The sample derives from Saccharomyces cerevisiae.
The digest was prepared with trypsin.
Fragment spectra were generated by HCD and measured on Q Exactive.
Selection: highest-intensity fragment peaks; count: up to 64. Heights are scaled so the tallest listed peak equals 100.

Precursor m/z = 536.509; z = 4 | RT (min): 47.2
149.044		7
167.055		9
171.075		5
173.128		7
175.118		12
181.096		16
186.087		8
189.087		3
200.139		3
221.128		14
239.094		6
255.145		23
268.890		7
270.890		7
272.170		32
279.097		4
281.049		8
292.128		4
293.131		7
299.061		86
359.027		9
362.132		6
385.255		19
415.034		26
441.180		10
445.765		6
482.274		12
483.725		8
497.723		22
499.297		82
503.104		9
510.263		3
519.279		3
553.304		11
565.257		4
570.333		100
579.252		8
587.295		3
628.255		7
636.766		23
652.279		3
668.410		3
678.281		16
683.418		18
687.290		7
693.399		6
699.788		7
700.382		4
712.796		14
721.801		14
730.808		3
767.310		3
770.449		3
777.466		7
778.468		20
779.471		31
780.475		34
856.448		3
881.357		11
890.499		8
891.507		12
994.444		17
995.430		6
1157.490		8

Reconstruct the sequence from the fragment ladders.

The neutral mass calculated from the precursor m/z 536.509 and charge 4+ is 2142.007 Da.

From a start of water plus a proton (19.018), the y ions read from the C-terminal end:
y1 175.118: +156.100 = R
y2 272.170: +97.052 = P
y3 385.255: +113.085 = L/I
y4 499.297: +114.042 = N
y5 570.333: +71.036 = A
y6 683.418: +113.085 = L/I
y7 770.449: +87.031 = S
From the last y ion to the whole peptide (MH+): 1372.57 = an open gap

Here is the b series, read from the N-terminus and starting from a proton (1.007):
b(n) 652.279: +651.272 = an open gap
b(n) 767.310: +115.031 = maybe D
b(n) 881.357: +114.047 = N
b(n) 994.444: +113.087 = L/I
b(n) 1157.490: +163.046 = Y

Given the precursor mass, the b ion at 1157.490 and the y ion at 770.449 break bonds that are 216.08 apart: tentatively C + L/I, or D + T, or E + S, order unknown

The steps fix [651.272][115.031]NLY[216.08]SLANLPR, where a mass stands for residues that they leave open. Mass does not tell L from I, so L stands for either.

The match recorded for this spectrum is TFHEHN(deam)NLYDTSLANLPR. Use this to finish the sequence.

TFHEH accounts for the 651.272 gap (calc. 651.277).
N(deam) accounts for the 115.031 gap (calc. 115.027).
DT accounts for the 216.08 gap (calc. 216.075).
Calculated mass 2142.013 Da; observed 2142.007 Da.

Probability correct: 85%
Also possible: TFHEHNN(deam)LYDTSLANLPR (10%)
Peak assignments (top candidate):
- 171.08: internal TS-H2O
- 175.12: y1+
- 186.09: internal AN
- 189.09: internal TS
- 221.13: a2+
- 255.15: y2-NH3+
- 272.17: y2+
- 279.10: internal YD
- 385.26: y3+
- 441.18: b7++
- 482.27: y4-NH3+
- 497.72: b8++
- 499.30: y4+
- 553.30: y5-NH3+
- 570.33: y5+
- 579.25: b9++
- 628.26: b10-NH3++
- 636.77: b10++
- 652.28: b5+
- 678.28: b11-H2O++
- 683.42: y6+
- 687.29: b11++
- 721.80: b12-H2O++
- 730.81: b12++
- 767.31: b6+
- 770.45: y7+
- 881.36: b7+
- 994.44: b8+
- 1157.49: b9+